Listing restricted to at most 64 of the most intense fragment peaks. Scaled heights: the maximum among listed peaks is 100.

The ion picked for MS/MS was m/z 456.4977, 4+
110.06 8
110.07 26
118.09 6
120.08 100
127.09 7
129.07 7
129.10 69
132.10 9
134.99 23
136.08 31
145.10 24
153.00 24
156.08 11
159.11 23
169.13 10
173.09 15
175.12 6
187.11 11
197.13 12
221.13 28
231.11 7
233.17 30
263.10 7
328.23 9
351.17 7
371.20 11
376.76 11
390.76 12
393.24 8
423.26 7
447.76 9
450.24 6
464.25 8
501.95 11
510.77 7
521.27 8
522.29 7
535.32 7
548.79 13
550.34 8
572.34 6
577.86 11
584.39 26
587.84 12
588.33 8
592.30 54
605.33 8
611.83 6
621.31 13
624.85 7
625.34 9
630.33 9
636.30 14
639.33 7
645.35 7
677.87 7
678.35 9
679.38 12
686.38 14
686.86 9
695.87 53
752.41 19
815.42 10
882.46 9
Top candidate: ATFITDHIRHHAKYL
Probability correct: 99%
Other candidates: none found
Modifications: none
Chemical formula: C84H127N25O21
Theoretical neutral mass: 1821.9638 Da
Mass error: -1.2 ppm
Backbone bonds with an ion: 8 of 14
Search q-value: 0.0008
Protein: S-formylglutathione hydrolase (ESD, P10768)
Location: 266-280
Observed mass: 1821.962 Da
Interpreted peaks: {"132.10": "y1", "423.26": "y3", "587.84": "y9²⁺", "645.35": "y10²⁺", "695.87": "y11²⁺", "464.25": "y11³⁺", "752.41": "y12²⁺", "501.95": "y12³⁺", "173.09": "b2", "450.24": "b8²⁺", "686.86": "y11-H2O²⁺", "145.10": "a2", "110.07": "imm H", "120.08": "imm F", "136.08": "imm Y"}

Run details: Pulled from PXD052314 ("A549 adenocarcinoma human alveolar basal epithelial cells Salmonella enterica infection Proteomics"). Species listed for the study: Escherichia coli and Homo sapiens. Conditions of this sample: strain: A549; material: cells. Note that the peptides were measured with no protease digestion. Acquisition details: instrument Orbitrap Exploris 480, fragmentation HCD.